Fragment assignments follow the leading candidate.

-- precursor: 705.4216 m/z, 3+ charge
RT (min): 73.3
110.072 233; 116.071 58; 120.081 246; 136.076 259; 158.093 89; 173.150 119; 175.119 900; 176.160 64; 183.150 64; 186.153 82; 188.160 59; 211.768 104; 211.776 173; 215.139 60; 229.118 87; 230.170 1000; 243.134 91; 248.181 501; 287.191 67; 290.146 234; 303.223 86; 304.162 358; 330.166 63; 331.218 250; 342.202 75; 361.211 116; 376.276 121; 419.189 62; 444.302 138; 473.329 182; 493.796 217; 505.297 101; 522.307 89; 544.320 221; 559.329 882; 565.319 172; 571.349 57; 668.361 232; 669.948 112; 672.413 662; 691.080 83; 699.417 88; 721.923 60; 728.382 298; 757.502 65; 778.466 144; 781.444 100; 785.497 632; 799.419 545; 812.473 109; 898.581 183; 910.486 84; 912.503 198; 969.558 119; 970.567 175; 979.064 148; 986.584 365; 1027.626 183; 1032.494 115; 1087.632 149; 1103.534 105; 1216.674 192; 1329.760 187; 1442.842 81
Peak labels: y1 +R = 175.119 | y2 +D = 290.146 | y3 +E = 419.189 | y6 +PIK[+229.1629] = 986.584 | y6²⁺ = 493.796 | y7 +T = 1087.632 | y7²⁺ = 544.320 | y8 +E = 1216.674 | y9 +L = 1329.760 | y10 +L = 1442.842 | y10²⁺ = 721.923 | y11²⁺ +L = 778.466 | b1 +[+229.1629]-T = 331.218 | b2 +I = 444.302 | b3 +D = 559.329 | b4 +L = 672.413 | b5 +L = 785.497 | b6 +L = 898.581 | b7 +E = 1027.626 | b13²⁺ = 970.567 | y1-NH3 = 158.093 | y6-NH3 = 969.558 | a1 = 303.223 | a5 = 757.502 | precursor-H2O³⁺ = 699.417 | internal LE-CO = 215.139 | internal ID = 229.118 | internal LE = 243.134 | internal IDL = 342.202 | internal PIK[+229.1629]ED = 812.473 | cleaved tag = 230.170
Top hit: [+229.1629]-TIDLLLETPIK[+229.1629]EDR
Estimated confidence: very high, 99%
Modifications: a TMT 6/10/11-plex tag on the N-terminus and a TMT 6/10/11-plex tag on K11; Monoisotopic mass: 2113.2400 Da; Mass error: +1.4 ppm; Intensity explained: 59%; Bonds covered: 11 of 13; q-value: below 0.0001; Order taken from the database: P9-K11
Probable co-eluting peptide: [+229.1629]-YATYALVAGNTEVLDER, 3+, precursor 705.37. Ions: y2 = 304.162 | b3 = 565.319 | b4 = 728.382 | b5 = 799.419 | b6 = 912.503 | y9 = 1032.494 | y10 = 1103.534

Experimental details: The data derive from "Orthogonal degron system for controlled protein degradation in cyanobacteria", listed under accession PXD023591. Biological source: Synechococcus elongatus PCC 7942 = FACHB-805. Sample conditions: strain: PCC 7942; method: TMT labelling, nanoLC-MS/MS Q Exactive HF-X, HCD DDA; mixed conditions: uninduced, 2 h induced, 4 h induced degron system (3 replicates each). Protease for the digest: trypsin.